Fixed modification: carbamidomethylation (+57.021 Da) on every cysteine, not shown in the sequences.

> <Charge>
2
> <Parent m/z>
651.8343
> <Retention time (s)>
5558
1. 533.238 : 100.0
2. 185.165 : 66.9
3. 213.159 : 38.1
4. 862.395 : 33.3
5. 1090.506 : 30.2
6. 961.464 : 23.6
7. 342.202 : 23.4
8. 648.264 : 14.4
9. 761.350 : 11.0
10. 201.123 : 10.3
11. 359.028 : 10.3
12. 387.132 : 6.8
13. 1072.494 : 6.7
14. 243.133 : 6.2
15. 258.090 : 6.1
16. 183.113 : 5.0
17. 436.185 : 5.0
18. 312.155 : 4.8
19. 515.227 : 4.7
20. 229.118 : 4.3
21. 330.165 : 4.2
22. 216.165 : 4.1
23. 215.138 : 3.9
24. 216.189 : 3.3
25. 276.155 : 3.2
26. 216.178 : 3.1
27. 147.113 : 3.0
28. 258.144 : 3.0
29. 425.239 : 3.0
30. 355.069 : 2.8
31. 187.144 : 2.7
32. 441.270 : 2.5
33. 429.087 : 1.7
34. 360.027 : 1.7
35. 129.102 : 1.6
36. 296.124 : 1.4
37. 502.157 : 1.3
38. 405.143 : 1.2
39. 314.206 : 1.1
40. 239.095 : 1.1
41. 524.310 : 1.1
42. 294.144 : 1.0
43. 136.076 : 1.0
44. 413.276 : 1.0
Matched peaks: 147.113: y1 +K; 276.155: y2 +E; 436.185: y3 +C; 533.238: y4 +P; 648.264: y5 +D; 761.350: y6 +L; 862.395: y7 +T; 961.464: y8 +V; 1090.506: y9 +E; 213.159: b2 +VI; 342.202: b3 +E; 441.270: b4 +V; 129.102: y1-H2O; 258.144: y2-H2O; 515.227: y4-H2O; 1072.494: y9-H2O; 524.310: b5-H2O; 185.165: a2; 314.206: a3; 413.276: a4; 183.113: internal VT-H2O; 187.144: internal TL-CO; 201.123: internal VT; 215.138: internal TL; 229.118: internal EV; 243.133: internal IE; 258.090: internal PC; 312.155: internal EVT-H2O; 330.165: internal EVT; 387.132: internal PCE; 502.157: internal DPCE
Rank 1: VIEVTLDPCEK
Match confidence: very strong, 99%
Modifications: only the fixed ones
Monoisotopic mass: 1301.6537 Da
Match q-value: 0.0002
From protein: Malate dehydrogenase (mdh, B9L5I9)
Residues: 280-290
Observed mass: 1301.654 Da
Order taken from the database: V1-I2

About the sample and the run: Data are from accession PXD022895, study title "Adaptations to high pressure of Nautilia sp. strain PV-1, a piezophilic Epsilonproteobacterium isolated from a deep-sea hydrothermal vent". The analysed material came from Nautilia sp. PV-1. Sample details: strain: PV-1; material: cells; genome: NZ_CP026530. The sample was digested using trypsin. Source instrument: Q Exactive HF.